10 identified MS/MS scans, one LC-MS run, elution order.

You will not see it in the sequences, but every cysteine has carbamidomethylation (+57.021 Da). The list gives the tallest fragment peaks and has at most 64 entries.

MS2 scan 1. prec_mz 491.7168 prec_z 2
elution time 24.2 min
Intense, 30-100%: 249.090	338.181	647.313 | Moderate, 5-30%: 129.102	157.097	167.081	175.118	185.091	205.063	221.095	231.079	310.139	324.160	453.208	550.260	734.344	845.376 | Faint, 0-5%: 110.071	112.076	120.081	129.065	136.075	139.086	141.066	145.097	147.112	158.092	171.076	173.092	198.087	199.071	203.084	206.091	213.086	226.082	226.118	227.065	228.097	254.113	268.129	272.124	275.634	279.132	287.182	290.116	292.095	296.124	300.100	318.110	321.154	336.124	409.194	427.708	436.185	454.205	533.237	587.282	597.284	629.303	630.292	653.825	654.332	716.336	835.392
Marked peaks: immonium Y (136.075), y(1)-NH3 (158.092), y(1) (175.118), b(2)-CH4SO (185.091), internal-PD (213.086), a(2) (221.095), b(2)-H2O (231.079), b(2) (249.090), b(3)-CH4SO (272.124), y(4)++ (275.634), internal-PPD (310.139), b(3)-H2O (318.110), y(2)-NH3 (321.154), y(5)++ (324.160), b(3) (336.124), y(2) (338.181), y(7)-H2O++ (409.194), y(3)-NH3 (436.185), y(3) (453.208), y(4)-NH3 (533.237), y(4) (550.260), y(5)-H2O (629.303), y(5)-NH3 (630.292), y(5) (647.313), y(6)-H2O (716.336), y(6) (734.344), y(7) (835.392)
Top hit: M[Oxidation]TSPPDYR
ID confidence: 99%
Organism: Homo sapiens
Order not shown by the fragments: none

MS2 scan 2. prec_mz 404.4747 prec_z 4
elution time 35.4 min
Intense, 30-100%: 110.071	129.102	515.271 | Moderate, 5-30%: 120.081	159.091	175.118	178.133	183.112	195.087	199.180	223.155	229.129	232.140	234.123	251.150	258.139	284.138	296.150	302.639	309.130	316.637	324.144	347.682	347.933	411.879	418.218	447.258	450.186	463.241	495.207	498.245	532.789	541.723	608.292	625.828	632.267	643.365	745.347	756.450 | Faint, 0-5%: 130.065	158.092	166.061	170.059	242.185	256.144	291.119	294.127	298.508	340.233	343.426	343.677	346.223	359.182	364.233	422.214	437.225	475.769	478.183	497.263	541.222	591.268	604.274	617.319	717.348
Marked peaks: immonium H (110.071), y(1)-NH3 (158.092), immonium W (159.091), y(1) (175.118), internal-GH (195.087), a(2) (199.180), internal-LH-CO (223.155), y(2) (232.140), internal-LK (242.185), internal-LH (251.150), internal-PW-CO (256.144), y(4)++ (258.139), internal-PW (284.138), internal-HW-CO (296.150), y(7)+++ (298.508), internal-NGH (309.130), internal-HW (324.144), b(3)-H2O (346.223), y(11)++++ (347.682), y(11)++++ 13C (347.933), b(3) (364.233), y(3) (418.218), internal-NGHL (422.214), internal-LHW (437.225), y(7)++ (447.258), y(11)+++ (463.241), y(8)++ (475.769), internal-HWNG (495.207), y(4)-H2O (497.263), y(4)-NH3 (498.245), y(4) (515.271), y(9)++ (532.789), y(10)-NH3++ (617.319), y(10)++ (625.828), y(5) (643.365), y(6) (756.450)
Top hit: LLHWNGHLKPWGR at M+1
ID confidence: 90%
Organism: Homo sapiens
Order not shown by the fragments: none

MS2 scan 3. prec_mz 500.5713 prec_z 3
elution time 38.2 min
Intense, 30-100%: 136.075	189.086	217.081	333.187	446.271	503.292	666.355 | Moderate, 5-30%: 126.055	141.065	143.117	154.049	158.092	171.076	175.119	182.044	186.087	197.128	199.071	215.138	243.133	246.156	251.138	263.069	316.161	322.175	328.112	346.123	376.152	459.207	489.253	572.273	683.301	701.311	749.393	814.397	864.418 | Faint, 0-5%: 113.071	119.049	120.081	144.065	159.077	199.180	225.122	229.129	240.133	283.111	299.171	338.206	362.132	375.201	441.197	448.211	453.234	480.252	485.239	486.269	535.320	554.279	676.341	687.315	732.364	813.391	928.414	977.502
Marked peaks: immonium Y (136.075), internal-SA-H2O (141.065), y(1)-NH3 (158.092), internal-SA (159.077), y(1) (175.119), a(2) (189.086), b(2)-H2O (199.071), internal-EL-CO (215.138), b(2) (217.081), internal-EL-H2O (225.122), y(2)-NH3 (229.129), internal-EL (243.133), y(2) (246.156), internal-DM[Oxidation] (263.069), y(3)-NH3 (316.161), b(3)-H2O (328.112), y(3) (333.187), b(3) (346.123), internal-LDM[Oxidation] (376.152), b(4)-H2O (441.197), y(4) (446.271), b(4) (459.207), y(5)-NH3 (486.269), y(5) (503.292), b(5)-H2O (554.279), y(6) (666.355), b(6) (687.315), y(7)-CH4SO (749.393), y(7) (813.391), y(8)-CH4SO (864.418), y(8) (928.414), y(9)-CH4SO (977.502)
Top hit: SEELLDM[Oxidation]YGISAR
ID confidence: 99%
Organism: Homo sapiens
Order not shown by the fragments: S1-E2

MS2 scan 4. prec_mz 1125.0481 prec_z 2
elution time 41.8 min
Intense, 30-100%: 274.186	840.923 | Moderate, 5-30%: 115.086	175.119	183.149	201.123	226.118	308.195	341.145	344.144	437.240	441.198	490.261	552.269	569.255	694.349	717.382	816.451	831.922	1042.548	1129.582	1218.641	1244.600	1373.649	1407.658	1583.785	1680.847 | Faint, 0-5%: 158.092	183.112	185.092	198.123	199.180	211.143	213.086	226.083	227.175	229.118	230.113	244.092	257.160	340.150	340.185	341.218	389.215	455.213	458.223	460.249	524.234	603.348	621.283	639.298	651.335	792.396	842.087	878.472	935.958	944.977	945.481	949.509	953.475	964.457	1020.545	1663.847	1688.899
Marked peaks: y(1)-NH3 (158.092), y(1) (175.119), internal-PI-CO (183.149), internal-SP (185.092), internal-PQ-CO (198.123), a(2) (201.123), internal-PI (211.143), internal-DP (213.086), internal-PQ (226.118), b(2) (229.118), y(2)-NH3 (257.160), y(2) (274.186), internal-PPI (308.195), internal-PIE (340.185), internal-DPQ (341.145), b(3) (344.144), y(3) (389.215), internal-PPIE (437.240), b(4) (441.198), internal-PIED (455.213), y(4) (490.261), b(5) (569.255), y(5) (603.348), internal-PPIEDS (639.298), y(6) (717.382), y(14)++ (792.396), y(7) (816.451), y(15)-H2O++ (831.922), y(15)++ (840.923), y(17)++ (953.475), y(9) (1042.548), y(10) (1129.582), y(11) (1244.600), y(12) (1373.649), y(14) (1583.785), y(15) (1680.847)
Top hit: N[Deamidated]LDPQPPIEDSPEVNITDVR
ID confidence: 99%
Organism: Homo sapiens
Order not shown by the fragments: N1-L2, P7-I8, P12-E13

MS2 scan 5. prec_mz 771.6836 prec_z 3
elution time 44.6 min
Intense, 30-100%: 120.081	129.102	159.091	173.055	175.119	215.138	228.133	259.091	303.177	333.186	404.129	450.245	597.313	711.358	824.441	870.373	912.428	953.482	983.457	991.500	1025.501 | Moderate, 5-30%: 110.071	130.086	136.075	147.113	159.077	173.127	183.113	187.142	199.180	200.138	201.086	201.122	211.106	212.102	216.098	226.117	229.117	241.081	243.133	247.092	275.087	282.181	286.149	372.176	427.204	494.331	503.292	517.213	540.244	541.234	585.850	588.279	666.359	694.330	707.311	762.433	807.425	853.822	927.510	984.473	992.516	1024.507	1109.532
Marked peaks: immonium F (120.081), a(2) (173.127), y(1) (175.119), b(2)-H2O (183.113), b(2) (201.122), y(2)-NH3 (286.149), y(2) (303.177), y(3) (450.245), y(4) (597.313), y(5)-NH3 (694.330), y(5) (711.358), y(6) (824.441), y(7) (953.482)
Top hit: ISDQDNDGTLNDAELNFFQR at M+1
ID confidence: 90%
Organism: Homo sapiens
Order not shown by the fragments: I1-S2, D3-A13

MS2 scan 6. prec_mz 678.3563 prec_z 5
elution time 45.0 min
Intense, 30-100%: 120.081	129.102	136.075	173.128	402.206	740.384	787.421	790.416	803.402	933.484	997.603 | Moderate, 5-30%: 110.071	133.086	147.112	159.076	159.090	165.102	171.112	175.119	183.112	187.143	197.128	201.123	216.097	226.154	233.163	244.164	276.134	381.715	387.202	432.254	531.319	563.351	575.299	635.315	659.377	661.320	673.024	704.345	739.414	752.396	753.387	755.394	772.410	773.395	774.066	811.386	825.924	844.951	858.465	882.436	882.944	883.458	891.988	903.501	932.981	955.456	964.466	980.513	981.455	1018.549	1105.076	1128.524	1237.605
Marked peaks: immonium H (110.071), immonium F (120.081), y(1)-H2O (129.102), y(1) (147.112), y(2)-H2O (226.154), y(2) (244.164), b(8)-NH3++ (387.202), y(12)++ (740.384), y(6) (752.396), b(15)-NH3++ (753.387), b(8)-H2O (772.410), b(8)-NH3 (773.395), b(8) (790.416), b(9) (903.501), y(16)++ (932.981), y(16)++ 13C (933.484), y(8) (980.513), y(20)++ (1105.076)
Top hit: GPHLANSILFQSSGLTNGIIEEKDIHEELPK at M+1
ID confidence: 90%
Organism: Homo sapiens
Order not shown by the fragments: G1-I8, F10-Q11, S12-L15, T16-I19, I20-K23, D24-I25, H26-L29

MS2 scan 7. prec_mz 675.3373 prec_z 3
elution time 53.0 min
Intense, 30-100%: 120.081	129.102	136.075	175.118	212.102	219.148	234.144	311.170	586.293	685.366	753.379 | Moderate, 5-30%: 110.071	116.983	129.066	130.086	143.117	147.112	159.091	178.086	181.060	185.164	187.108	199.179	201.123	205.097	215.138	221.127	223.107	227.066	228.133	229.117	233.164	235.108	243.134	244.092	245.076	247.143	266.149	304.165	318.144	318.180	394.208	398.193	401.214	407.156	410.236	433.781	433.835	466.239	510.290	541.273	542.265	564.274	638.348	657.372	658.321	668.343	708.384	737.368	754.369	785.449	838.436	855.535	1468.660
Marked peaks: immonium F (120.081), internal-GA (129.066), y(1)-H2O (129.102), y(1)-NH3 (130.086), immonium Y (136.075), y(1) (147.112), internal-LS (201.123), internal-FG (205.097), internal-PN (212.102), internal-EI-CO (215.138), a(2) (219.148), internal-ED-H2O (227.066), internal-VE (229.117), y(2) (234.144), internal-EI (243.134), internal-DQ (244.092), internal-ED (245.076), b(2) (247.143), b(3) (304.165), internal-PNV (311.170), internal-DQY (407.156), internal-PNVV (410.236), y(4) (510.290), b(6) (586.293), y(5) (638.348), a(7) (657.372), b(7)-NH3 (668.343), b(7) (685.366), y(6) (753.379)
Top hit: VFGAPNVVEDEIDQYLSK at M+1
ID confidence: 90%
Organism: Homo sapiens
Order not shown by the fragments: V1-F2, A4-N6, V8-I12, Y15-L16

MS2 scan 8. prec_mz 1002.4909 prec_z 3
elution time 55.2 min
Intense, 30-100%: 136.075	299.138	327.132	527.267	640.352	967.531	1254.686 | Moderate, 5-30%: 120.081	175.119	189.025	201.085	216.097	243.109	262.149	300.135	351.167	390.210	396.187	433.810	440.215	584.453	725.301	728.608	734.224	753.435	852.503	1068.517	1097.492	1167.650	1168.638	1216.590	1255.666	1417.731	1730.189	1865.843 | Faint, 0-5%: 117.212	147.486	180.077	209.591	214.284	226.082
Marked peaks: immonium F (120.081), immonium Y (136.075), y(1) (175.119), internal-QS (216.097), internal-QN (243.109), y(2) (262.149), a(2) (299.138), b(2) (327.132), y(3) (390.210), b(3) (440.215), y(4) (527.267), y(5) (640.352), y(6) (753.435), y(7) (852.503), y(8) (967.531), y(18)-NH3++ (1068.517), y(10) (1167.650), y(11) (1254.686), y(12) (1417.731)
Top hit: YYIQNGIQSFMQNYSSIDVLLHQSR at M+1
ID confidence: 90%
Organism: Homo sapiens
Order not shown by the fragments: Q4-N13, S16-I17

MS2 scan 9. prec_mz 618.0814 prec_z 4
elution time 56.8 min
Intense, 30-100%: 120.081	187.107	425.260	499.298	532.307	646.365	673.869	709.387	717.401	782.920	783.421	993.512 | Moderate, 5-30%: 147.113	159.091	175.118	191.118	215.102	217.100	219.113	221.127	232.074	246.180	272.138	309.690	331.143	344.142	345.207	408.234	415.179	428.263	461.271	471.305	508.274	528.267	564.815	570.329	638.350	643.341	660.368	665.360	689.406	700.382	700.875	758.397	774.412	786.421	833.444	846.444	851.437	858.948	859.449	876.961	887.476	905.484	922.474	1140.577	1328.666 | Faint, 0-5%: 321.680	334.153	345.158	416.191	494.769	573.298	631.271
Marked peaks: immonium F (120.081), y(1) (175.118), internal-AF-CO (191.118), internal-AF (219.113), y(3)-NH3 (408.234), y(3) (425.260), b(4) (428.263), a(5) (471.305), b(5) (499.298), y(8)++ (508.274), y(9)++ (564.815), y(10)++ (638.350), b(6) (646.365), y(11)-NH3++ (665.360), y(11)++ (673.869), a(7) (689.406), b(7)-NH3 (700.382), y(12)-NH3++ (700.875), y(12)++ (709.387), b(7) (717.401), y(6) (758.397), y(13)-NH3++ (774.412), y(13)++ (782.920), y(13)++ 13C (783.421), b(8)-H2O (786.421), y(14)++ (833.444), y(15)++ (876.961), b(9)-H2O (887.476), b(9) (905.484)
Top hit: GRTIAFASTFAAFLTRAFDHIR
ID confidence: 99%
Organism: Homo sapiens
Order not shown by the fragments: G1-I4, T15-R16, A17-D19, H20-I21

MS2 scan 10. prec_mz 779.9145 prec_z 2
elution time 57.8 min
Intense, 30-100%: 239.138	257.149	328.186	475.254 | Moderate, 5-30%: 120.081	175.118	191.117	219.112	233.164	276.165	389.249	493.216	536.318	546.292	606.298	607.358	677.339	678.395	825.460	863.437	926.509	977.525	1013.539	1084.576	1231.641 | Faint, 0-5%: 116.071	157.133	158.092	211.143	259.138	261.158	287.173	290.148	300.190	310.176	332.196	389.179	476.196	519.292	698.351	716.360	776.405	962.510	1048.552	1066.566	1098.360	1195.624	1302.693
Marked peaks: a(1) (116.071), immonium F (120.081), y(1)-NH3 (158.092), y(1) (175.118), internal-AF-CO (191.117), internal-AF (219.112), internal-FL-CO (233.164), b(2)-H2O (239.138), b(2) (257.149), y(2)-NH3 (259.138), internal-FL (261.158), y(2) (276.165), internal-AFA (290.148), a(3) (300.190), b(3)-H2O (310.176), b(3) (328.186), internal-IAF (332.196), y(3) (389.249), b(4) (475.254), y(4)-NH3 (519.292), y(4) (536.318), b(5) (546.292), y(5) (607.358), y(6) (678.395), b(7)-H2O (716.360), y(7) (825.460), y(8) (926.509), y(9) (1013.539), y(10)-H2O (1066.566), y(10) (1084.576), y(11) (1231.641)
Top hit: [Acetyl]-TIAFASTFAAFLTR
ID confidence: 99%
Organism: Homo sapiens
Order not shown by the fragments: T1-I2

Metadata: This sample is of Homo sapiens origin. Proteins were cut into peptides with trypsin. MS/MS fragmentation: HCD.